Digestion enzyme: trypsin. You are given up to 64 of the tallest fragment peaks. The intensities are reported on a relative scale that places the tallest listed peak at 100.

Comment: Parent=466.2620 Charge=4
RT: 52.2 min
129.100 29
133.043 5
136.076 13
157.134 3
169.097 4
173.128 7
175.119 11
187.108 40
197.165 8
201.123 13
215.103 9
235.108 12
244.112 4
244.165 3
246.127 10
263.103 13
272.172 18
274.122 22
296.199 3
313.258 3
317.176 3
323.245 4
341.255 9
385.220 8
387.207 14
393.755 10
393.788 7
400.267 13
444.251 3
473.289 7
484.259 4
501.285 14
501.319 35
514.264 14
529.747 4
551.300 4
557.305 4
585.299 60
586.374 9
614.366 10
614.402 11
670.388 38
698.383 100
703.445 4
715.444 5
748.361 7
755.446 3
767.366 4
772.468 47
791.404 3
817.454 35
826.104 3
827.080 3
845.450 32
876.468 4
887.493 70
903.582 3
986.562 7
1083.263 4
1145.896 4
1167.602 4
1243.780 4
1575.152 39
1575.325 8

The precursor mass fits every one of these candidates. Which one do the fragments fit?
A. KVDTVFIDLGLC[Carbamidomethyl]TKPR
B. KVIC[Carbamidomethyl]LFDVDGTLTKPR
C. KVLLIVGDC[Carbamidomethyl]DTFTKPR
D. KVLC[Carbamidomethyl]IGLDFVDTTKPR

Best fit: B

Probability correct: 0.99
Fragment ions:
133.04  imm. C(cam)
175.12  y1
272.17  y2
313.26  a3
323.25  b3-H2O
341.26  b3
387.21  internal IC[Carbamidomethyl]L
400.27  y3
444.25  y8^2+
473.29  a4
484.26  b4-NH3
501.29  b4
501.32  y4
551.30  y10^2+
586.37  a5
614.37  b5
614.40  y5
715.44  y6
755.45  y7-NH3
772.47  y7
876.47  b7
887.49  y8
986.56  y9